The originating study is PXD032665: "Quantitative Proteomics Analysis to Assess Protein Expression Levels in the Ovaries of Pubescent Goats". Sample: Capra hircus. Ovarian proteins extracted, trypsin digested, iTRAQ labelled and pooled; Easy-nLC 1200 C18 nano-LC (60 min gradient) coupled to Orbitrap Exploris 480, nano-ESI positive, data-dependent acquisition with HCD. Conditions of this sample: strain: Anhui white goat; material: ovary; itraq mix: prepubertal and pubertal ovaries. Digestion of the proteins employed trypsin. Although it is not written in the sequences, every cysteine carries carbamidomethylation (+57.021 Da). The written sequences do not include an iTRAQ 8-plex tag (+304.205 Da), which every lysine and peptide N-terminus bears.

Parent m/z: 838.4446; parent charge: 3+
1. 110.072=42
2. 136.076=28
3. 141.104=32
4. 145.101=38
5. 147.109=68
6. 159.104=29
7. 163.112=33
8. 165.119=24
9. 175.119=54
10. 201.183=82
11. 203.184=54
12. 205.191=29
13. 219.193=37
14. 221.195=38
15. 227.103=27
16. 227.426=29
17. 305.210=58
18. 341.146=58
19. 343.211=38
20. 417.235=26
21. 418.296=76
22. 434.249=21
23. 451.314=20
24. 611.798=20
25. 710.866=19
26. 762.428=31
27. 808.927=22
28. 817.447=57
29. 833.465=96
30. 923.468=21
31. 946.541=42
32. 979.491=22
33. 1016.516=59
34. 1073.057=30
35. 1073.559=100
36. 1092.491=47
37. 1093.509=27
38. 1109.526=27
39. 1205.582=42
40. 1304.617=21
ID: IGETGALM[Oxidation]VVIGECTYRPAR
Confidence: 99%
Other candidates: none
Molecular formula: C101[13C]7H181N30[15N]O33S2 | Monoisotopic mass: 2512.3085 Da | Precursor error: +1.4 ppm | Matched intensity: 38% | Bonds covered: 10 of 19 | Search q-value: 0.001 | Precursor neutral mass: 2512.312 Da | Stretches of unproven order: G2-G5, G12-E13, C14-R17, P18-A19
Ion assignments: 136.08 immonium Y; 175.12 y1; 305.21 intact tag; 343.21 y3; 418.30 b1; 611.80 y10 2+; 710.87 y12 2+; 762.43 b5; 833.47 b6; 923.47 y7; 946.54 b7; 1092.49 y9-NH3; 1109.53 y9; 1205.58 y10-NH3; 1304.62 y11-NH3